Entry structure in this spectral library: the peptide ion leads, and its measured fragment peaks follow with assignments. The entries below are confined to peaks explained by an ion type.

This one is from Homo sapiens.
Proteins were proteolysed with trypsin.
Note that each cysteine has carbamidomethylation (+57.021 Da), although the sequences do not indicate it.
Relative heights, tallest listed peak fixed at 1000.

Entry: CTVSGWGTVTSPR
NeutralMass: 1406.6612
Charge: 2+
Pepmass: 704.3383
mz: [1047.521, 960.495, 717.390, 1146.608, 244.076, 343.148, 695.345, 903.472, 234.091, 175.121, 262.089, 272.176, 359.204]
abundance: [1000, 494, 403, 351, 269, 240, 223, 189, 145, 140, 110, 109, 76]
ann: ["y10+", "y9+", "y7+", "y11+", "b2-H2O+", "b3-H2O+", "precursor-H2O++", "y8+", "a2+", "y1+", "b2+", "y2+", "y3+"]
How sure: confident, 99%